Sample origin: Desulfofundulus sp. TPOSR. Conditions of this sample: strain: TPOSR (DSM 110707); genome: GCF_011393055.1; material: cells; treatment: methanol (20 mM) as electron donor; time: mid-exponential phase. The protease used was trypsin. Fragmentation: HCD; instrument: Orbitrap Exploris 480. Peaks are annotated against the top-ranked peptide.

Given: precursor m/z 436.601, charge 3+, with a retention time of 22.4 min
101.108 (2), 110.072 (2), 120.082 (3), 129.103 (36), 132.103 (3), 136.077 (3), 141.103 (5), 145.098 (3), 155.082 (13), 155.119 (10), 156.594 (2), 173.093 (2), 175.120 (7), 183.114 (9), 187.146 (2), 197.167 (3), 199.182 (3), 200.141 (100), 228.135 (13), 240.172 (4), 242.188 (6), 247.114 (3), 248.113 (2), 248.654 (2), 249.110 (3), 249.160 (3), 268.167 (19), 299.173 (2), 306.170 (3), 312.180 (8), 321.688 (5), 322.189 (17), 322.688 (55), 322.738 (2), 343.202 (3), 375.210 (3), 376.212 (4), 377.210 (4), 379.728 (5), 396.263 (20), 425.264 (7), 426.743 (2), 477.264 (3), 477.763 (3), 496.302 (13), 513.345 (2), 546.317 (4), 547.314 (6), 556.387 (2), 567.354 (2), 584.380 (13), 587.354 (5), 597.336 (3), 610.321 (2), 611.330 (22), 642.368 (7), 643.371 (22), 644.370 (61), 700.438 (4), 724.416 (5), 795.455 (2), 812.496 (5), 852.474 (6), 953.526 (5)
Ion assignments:
101.11,a(1)
110.07,immonium H
156.59,y(2)^2
175.12,y(1)
242.19,b(2)
248.65,y(4)^2
306.17,y(5)^2
312.18,y(2)
322.19,int. ALH
343.20,int. LTGA
425.26,y(3)
426.74,y(8)^2
477.26,y(9)^2
477.76,y(9)^2 M+1
496.30,y(4)
513.35,b(5)
556.39,a(6)
567.35,b(6)-17
584.38,b(6)
611.33,y(5)
724.42,y(6)
795.46,y(7)
812.50,b(8)
852.47,y(8)
953.53,y(9)
Putative peptide: KLLTGALDALHR (confidence 0.99)
Modifications: none; Chemical formula: C58H102N18O16; Intensity explained: 24%; Cleavages seen: 10 of 11; Measured neutral mass: 1306.781 Da; Cleavage: one end was not made by the enzyme; Order not shown by the fragments: K1-L2